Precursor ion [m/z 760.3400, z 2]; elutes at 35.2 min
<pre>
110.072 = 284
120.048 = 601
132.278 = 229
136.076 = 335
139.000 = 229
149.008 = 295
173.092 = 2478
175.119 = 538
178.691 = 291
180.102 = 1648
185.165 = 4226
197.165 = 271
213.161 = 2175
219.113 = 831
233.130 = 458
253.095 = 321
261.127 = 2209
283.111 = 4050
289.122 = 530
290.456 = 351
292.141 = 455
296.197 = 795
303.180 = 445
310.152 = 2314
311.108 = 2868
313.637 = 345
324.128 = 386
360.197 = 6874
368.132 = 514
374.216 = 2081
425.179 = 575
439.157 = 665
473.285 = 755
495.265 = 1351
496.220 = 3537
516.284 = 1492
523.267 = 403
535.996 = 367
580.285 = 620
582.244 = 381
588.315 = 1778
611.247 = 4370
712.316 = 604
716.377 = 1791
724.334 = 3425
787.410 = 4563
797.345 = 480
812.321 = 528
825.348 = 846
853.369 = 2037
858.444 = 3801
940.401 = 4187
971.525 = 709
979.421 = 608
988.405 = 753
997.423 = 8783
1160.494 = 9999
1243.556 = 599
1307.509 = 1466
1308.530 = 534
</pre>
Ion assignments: 110.072 -> imm(H), 136.076 -> imm(Y), 173.092 -> y2, 185.165 -> a2, 213.161 -> b2, 253.095 -> internal DH, 261.127 -> internal LM[+15.9949], 283.111 -> internal M[+15.9949]Y-CO, 292.141 -> y3-H2O, 296.197 -> b3-CH4SO, 310.152 -> y3, 311.108 -> internal M[+15.9949]Y, 360.197 -> b3, 368.132 -> internal M[+15.9949]YG, 425.179 -> y4, 439.157 -> internal DADH, 495.265 -> a4, 496.220 -> y5, 516.284 -> b5-CH4SO, 523.267 -> b4, 580.285 -> b5, 611.247 -> y6, 724.334 -> y7, 853.369 -> y8, 940.401 -> y9, 979.421 -> y10-H2O, 997.423 -> y10, 1160.494 -> y11, 1307.509 -> y12
Rank 1: VLM[+15.9949]YGSELDADHPG
Estimated probability: 99%
Chemical formula: C65H98N16O24S; Theoretical neutral mass: 1518.6661 Da; Matched intensity: 72%; Backbone bonds with an ion: 11 of 13; Order taken from the database: V1-L2, P13-G14

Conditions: Species: Homo sapiens. Fragmentation technique: HCD.